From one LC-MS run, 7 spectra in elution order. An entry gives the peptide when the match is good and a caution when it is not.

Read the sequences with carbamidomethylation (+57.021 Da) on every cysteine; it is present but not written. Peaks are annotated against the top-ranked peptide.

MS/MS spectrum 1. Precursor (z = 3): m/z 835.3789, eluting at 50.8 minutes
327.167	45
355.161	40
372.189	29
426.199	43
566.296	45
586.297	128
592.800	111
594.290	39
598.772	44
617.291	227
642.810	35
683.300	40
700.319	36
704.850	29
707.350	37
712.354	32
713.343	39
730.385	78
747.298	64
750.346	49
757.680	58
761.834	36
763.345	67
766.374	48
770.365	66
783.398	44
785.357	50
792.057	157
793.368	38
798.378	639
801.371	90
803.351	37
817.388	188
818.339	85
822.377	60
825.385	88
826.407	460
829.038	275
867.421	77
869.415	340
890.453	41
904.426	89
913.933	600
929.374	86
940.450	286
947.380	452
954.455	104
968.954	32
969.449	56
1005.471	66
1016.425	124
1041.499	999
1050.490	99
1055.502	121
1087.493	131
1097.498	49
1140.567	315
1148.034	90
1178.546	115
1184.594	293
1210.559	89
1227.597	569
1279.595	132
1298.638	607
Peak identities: 355.161 b4-H2O; 700.319 y13-NH3++; 829.038 prec-H2O+++; 890.453 y8; 1016.425 b10; 1050.490 y9; 1178.546 y11; 1279.595 y12
Leading candidate: VDASGADREDAHTGACASVEEVTR as its M+1 isotope
Match confidence: tentative, 60%
Other contenders: anything else (tentative, 40%)

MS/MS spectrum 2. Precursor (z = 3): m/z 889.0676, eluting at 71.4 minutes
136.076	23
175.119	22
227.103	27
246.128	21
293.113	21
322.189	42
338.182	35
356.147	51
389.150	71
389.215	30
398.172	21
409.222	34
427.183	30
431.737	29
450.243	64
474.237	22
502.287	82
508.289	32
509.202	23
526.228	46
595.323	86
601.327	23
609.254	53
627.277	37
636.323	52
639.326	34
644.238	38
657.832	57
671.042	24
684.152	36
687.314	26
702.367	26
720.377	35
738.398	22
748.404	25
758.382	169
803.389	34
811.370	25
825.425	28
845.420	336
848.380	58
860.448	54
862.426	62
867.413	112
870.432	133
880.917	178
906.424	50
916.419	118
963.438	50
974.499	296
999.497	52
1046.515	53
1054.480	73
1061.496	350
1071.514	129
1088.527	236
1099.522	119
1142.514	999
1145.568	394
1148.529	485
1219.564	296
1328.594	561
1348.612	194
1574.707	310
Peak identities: 136.076 imm Y; 175.119 y1; 338.182 y2; 356.147 int. EPE; 409.222 y3; 427.183 int. PEEA; 508.289 y4; 526.228 int. PENNA; 595.323 y5; 627.277 int. PENNAT; 758.382 y6; 845.420 y7; 1061.496 y9; 1148.529 y10; 1219.564 y11; 1348.612 y12; 1574.707 y14
Leading candidate: AVYEPENNATPEEASSESYSVAYR as its M+2 isotope
Match confidence: fairly confident, 90%
Calculated monoisotopic mass: 2662.1671 Da; Taxon: Toxoplasma gondii; Order not shown by the fragments: A1-T10, P11-E12, S16-E17

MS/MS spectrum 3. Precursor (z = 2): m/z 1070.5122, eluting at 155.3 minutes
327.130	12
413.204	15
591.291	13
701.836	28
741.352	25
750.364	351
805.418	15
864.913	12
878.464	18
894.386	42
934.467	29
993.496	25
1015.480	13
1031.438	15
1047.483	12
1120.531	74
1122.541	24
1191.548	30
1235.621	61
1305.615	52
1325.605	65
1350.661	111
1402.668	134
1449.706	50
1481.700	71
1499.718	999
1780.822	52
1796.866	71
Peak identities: 878.464 y7; 993.496 y8; 1122.541 y9; 1235.621 y10; 1350.661 y11; 1449.706 y12; 1780.822 y15
Leading candidate: MNLSDEVDLEDYVSRPEK as its M+1 isotope
Match confidence: fairly confident, 90%
Calculated monoisotopic mass: 2137.9838 Da; Order not shown by the fragments: M1-L3, S4-E6, Y12-K18

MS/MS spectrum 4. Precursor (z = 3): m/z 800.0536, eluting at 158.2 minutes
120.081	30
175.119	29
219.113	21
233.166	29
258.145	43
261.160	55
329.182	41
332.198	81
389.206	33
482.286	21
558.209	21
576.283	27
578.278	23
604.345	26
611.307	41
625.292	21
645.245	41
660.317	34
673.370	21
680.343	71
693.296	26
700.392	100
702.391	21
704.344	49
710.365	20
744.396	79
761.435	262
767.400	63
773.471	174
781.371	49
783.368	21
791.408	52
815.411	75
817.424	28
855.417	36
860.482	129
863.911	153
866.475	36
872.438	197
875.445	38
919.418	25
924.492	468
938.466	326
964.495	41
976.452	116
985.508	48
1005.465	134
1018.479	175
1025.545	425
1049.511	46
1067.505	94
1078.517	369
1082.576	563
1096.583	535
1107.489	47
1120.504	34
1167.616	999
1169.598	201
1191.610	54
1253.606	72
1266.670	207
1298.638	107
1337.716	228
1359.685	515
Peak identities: 120.081 imm F; 175.119 y1; 258.145 b3; 329.182 b4; 482.286 y4; 558.209 int. PSDEE; 700.392 y6; 815.411 y7; 855.417 b9; 863.911 y16++; 872.438 y8; 976.452 y18-H2O++; 985.508 y9; 1082.576 y10; 1169.598 y11; 1298.638 y12
Leading candidate: SGLAVENPSDEESPIGDFAHAVR as its M+1 isotope
Match confidence: fairly confident, 95%
Calculated monoisotopic mass: 2396.1244 Da; Order not shown by the fragments: S1-L3, V5-N7, P8-S9, D10-E11, F18-A19, H20-V22

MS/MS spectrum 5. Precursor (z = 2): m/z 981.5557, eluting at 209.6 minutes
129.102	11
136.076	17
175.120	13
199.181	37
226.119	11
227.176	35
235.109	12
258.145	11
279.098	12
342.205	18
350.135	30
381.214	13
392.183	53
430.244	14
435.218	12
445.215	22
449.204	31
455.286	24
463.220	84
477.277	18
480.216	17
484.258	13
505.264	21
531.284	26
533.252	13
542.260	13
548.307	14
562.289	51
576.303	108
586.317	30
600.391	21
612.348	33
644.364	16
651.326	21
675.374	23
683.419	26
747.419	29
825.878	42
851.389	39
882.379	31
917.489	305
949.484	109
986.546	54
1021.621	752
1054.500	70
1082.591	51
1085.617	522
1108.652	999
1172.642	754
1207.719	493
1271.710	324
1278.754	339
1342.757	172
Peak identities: 136.076 imm Y; 175.120 y1; 199.181 a2; 227.176 b2; 258.145 int. AVS; 342.205 int. IID; 350.135 int. DYA; 392.183 int. IDY; 449.204 int. DYAV; 455.286 b4; 463.220 int. IDYA; 505.264 int. IIDY; 600.391 y6; 683.419 y7-CH4SO; 747.419 y7; 1021.621 y10-CH4SO; 1082.591 b10-H2O; 1085.617 y10; 1108.652 y11-CH4SO; 1172.642 y11; 1207.719 y12-CH4SO; 1271.710 y12; 1278.754 y13-CH4SO; 1342.757 y13
Leading candidate: LIIDYAVSPQIM(+15.99)GGLVVR as its M+2 isotope
Match confidence: confident, 99%
Calculated monoisotopic mass: 1959.0863 Da; Taxon: Toxoplasma gondii; Order not shown by the fragments: I3-D4, P9-I11, G13-V17

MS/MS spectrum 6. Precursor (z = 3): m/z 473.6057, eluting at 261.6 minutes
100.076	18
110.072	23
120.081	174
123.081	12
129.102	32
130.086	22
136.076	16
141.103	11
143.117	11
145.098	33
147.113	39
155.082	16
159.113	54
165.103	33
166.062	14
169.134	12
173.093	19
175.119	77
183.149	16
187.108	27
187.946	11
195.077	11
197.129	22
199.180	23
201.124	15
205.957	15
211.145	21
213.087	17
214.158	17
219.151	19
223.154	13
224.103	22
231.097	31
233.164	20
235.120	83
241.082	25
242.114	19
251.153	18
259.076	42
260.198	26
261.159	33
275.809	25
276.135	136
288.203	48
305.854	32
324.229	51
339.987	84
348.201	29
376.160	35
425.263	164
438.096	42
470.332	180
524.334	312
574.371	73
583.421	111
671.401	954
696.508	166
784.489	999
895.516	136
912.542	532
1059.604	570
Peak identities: 110.072 imm H; 120.081 imm F; 145.098 a2; 155.082 b2-H2O; 159.113 int. SV-CO; 173.093 b2; 175.119 y1; 187.108 int. SV; 223.154 int. HL-CO; 233.164 int. LF-CO; 242.114 b3-H2O; 251.153 int. HL; 261.159 int. LF; 276.135 int. FQ; 288.203 y2; 425.263 y3; 524.334 y4; 671.401 y5; 784.489 y6; 895.516 y7-NH3; 912.542 y7; 1059.604 y8
Leading candidate: ATSVFQLFVHLR as its M+1 isotope
Match confidence: confident, 99%
Calculated monoisotopic mass: 1416.7878 Da; Taxon: Toxoplasma gondii; Order not shown by the fragments: A1-T2, S3-V4

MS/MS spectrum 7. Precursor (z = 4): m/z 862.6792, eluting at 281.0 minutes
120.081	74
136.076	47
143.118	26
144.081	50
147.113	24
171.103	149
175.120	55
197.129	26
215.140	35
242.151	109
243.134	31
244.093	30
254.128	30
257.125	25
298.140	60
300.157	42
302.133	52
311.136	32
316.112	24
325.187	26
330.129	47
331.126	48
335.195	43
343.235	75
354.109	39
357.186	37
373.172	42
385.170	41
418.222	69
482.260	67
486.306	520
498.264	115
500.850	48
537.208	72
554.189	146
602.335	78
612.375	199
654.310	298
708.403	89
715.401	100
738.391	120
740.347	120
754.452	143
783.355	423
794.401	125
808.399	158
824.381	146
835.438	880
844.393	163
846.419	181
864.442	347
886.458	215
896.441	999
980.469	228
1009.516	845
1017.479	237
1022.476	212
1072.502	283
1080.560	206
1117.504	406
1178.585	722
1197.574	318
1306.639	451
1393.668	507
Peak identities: 136.076 imm Y; 143.118 a2; 175.120 y1; 242.151 b3; 257.125 int. AQG; 418.222 y7++; 482.260 y8++; 486.306 y4; 738.391 y6; 835.438 y7; 1178.585 y10; 1306.639 b24++
Leading candidate: GIALEAQGQWAAALCHYDSLLSQQPHDPLTR as its M+1 isotope
Match confidence: tentative, 40%
Other contenders: GIALEAQ(+0.98)GQWAAALCHYDSLLSQQPHDPLTR (doubtful, 10%); GIALEAQGQ(+0.98)WAAALCHYDSLLSQQPHDPLTR (doubtful, 10%); anything else (tentative, 40%)
The 1 Da shift has two readings: isotope or deamidation.

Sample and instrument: Species in the dataset: Homo sapiens and Toxoplasma gondii RH. Conditions of this sample: strain: RH AP2XII-1 mAID / AP2XI-2 mAID; material: infected human foreskin fibroblast cells; genotype: AP2XII-1 and AP2XI-2 conditional double knockdown (auxin-inducible degron); treatment: indole-3-acetic acid (AP2 depletion); time: 48 h; medium: DMEM with 10% fetal bovine serum. Proteolytic enzyme: trypsin. The instrument was Q Exactive HF.